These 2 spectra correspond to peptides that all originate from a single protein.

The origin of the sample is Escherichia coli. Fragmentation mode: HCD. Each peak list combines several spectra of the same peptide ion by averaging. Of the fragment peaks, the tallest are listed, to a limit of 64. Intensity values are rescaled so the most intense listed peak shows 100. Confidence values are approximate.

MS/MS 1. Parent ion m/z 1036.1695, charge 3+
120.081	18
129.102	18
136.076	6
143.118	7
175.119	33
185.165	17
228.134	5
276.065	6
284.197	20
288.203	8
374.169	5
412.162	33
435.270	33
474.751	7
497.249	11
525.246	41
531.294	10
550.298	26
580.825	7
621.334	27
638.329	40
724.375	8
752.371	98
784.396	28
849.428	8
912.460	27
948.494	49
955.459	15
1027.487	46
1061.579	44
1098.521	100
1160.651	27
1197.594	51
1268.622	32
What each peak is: 175.119 [y1 +R], 288.203 [y2 +L], 435.270 [y3 +F], 550.298 [y4 +D], 621.334 [y5 +A], 784.396 [y6 +Y], 912.460 [y7 +Q], 1027.487 [y8 +D], 1098.521 [y9 +A], 1197.594 [y10 +V], 1268.622 [y11 +A], 412.162 [b3 +E[-18.0106]YH], 525.246 [b4 +L], 638.329 [b5 +L], 752.371 [b6 +N], 849.428 [b7 +P], 948.494 [b8 +V], 474.751 [b8++], 1061.579 [b9 +I], 531.294 [b9++], 1160.651 [b10 +V], 580.825 [b10++], 955.459 [b17++], 497.249 [a4], 724.375 [a6], 228.134 [int(LN)], 276.065 [int(DC[+57.0215])], 374.169 [int(SSQA)], 120.081 [imm(F)], 136.076 [imm(Y)]
Best candidate: E[-18.0106]YHLLNPVIVDC[+57.0215]TSSQAVADQYADFLR
Est. probability: 0.99
Other contenders: none close

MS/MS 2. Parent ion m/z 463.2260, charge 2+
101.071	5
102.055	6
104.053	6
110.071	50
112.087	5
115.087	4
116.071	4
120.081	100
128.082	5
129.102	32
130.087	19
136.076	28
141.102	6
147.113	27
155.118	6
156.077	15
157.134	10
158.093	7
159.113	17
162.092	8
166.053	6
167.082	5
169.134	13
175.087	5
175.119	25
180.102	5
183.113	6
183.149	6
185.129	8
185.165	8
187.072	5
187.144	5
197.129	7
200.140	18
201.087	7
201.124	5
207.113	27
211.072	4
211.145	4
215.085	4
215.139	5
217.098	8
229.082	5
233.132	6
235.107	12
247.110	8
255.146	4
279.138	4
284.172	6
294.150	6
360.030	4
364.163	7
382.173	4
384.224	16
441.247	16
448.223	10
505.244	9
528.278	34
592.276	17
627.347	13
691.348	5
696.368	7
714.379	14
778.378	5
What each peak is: 147.113 [y1 +K], 294.150 [y2 +M[+15.9949]], 448.223 [y4 +PG], 505.244 [y5 +G], 592.276 [y6 +S], 691.348 [y7 +V], 778.378 [y8 +S], 235.107 [b2 +FS], 129.102 [y1-H2O], 130.087 [y1-NH3], 384.224 [y4-CH4SO], 441.247 [y5-CH4SO], 528.278 [y6-CH4SO], 627.347 [y7-CH4SO], 714.379 [y8-CH4SO], 217.098 [b2-H2O], 207.113 [a2], 104.053 [imm(M)], 120.081 [imm(F)]
Best candidate: FSVSGPGM[+15.9949]K
Est. probability: 0.99
Other contenders: none close

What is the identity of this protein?
Bifunctional aspartokinase/homoserine dehydrogenase 1 (thrA, P00561).

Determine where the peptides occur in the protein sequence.
FSVSGPGMK (318-326), EYHLLNPVIVDCTSSQAVADQYADFLR (543-569).

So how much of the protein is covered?
36 of 820 residues, which is 4%.